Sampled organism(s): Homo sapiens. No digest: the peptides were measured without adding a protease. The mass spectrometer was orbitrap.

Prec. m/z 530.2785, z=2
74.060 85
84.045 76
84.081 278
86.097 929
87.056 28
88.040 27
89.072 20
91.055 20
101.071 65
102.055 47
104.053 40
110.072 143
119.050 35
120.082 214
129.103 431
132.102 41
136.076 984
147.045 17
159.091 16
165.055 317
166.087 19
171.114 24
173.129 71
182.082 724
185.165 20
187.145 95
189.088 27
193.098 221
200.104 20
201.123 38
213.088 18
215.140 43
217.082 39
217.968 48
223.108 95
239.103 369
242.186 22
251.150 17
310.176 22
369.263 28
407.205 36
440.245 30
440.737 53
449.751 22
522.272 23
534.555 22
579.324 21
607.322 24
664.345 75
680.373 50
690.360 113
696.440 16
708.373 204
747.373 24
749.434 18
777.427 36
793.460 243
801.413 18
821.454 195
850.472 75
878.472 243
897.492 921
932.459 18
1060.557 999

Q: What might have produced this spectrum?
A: SYRSLTLGY
Posterior probability: 0.99

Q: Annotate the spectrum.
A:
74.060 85 imm T
84.045 76 ?
84.081 278 ?
86.097 929 imm L/I
87.056 28 ?
88.040 27 ?
89.072 20 ?
91.055 20 ?
101.071 65 ?
102.055 47 ?
104.053 40 ?
110.072 143 ?
119.050 35 ?
120.082 214 ?
129.103 431 ?
132.102 41 ?
136.076 984 imm Y
147.045 17 ?
159.091 16 ?
165.055 317 ?
166.087 19 ?
171.114 24 int(LG)
173.129 71 int(SL-CO)
182.082 724 y1
185.165 20 ?
187.145 95 int(LT-CO)
189.088 27 ?
193.098 221 ?
200.104 20 ?
201.123 38 int(SL)
213.088 18 ?
215.140 43 int(LT)
217.082 39 ?
217.968 48 ?
223.108 95 a2
239.103 369 y2
242.186 22 ?
251.150 17 ?
310.176 22 ?
369.263 28 ?
407.205 36 b3
440.245 30 ?
440.737 53 ?
449.751 22 ?
522.272 23 ?
534.555 22 ?
579.324 21 a5
607.322 24 b5
664.345 75 ?
680.373 50 a6
690.360 113 b6-H2O
696.440 16 ?
708.373 204 b6
747.373 24 ?
749.434 18 ?
777.427 36 ?
793.460 243 a7
801.413 18 ?
821.454 195 b7
850.472 75 ?
878.472 243 b8
897.492 921 ?
932.459 18 ?
1060.557 999 ?

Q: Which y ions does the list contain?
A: y1 and y2.

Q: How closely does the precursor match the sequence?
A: Calculation gives m/z 530.2771, hence an error of +2.6 ppm.